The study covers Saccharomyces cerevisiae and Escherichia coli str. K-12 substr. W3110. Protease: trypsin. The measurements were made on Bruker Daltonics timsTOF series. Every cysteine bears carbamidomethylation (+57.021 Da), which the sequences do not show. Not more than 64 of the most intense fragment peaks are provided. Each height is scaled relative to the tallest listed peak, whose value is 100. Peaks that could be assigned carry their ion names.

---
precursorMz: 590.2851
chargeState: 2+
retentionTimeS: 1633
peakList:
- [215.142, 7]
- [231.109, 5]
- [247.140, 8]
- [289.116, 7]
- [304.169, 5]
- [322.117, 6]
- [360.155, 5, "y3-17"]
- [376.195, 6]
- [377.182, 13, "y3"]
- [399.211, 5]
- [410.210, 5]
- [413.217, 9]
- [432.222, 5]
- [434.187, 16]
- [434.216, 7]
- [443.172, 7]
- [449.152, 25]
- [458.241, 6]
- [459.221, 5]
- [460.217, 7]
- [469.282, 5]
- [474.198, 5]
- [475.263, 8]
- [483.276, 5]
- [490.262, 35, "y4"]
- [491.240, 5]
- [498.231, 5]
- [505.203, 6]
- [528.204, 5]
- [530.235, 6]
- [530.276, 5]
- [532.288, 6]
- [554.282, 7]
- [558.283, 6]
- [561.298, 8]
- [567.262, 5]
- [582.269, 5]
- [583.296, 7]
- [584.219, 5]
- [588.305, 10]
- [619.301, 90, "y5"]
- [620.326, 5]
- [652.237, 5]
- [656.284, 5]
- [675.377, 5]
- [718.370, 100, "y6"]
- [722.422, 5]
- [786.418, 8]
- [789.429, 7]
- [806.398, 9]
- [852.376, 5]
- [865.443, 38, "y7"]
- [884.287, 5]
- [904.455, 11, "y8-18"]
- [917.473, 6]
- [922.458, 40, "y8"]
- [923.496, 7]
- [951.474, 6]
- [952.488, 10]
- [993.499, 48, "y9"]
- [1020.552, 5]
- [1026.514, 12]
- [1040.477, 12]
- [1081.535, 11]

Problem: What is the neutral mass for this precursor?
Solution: First m/z − 1.00728, then × 2: 1178.556 Da.

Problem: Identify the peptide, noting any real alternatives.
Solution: GEAGFVELSDR, very strong, 99%

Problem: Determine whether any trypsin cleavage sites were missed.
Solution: No missed sites.

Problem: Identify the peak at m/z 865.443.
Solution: The ion observed at m/z 865.443 is y7. It represents the last 7 residues (FVELSDR), charge 1+.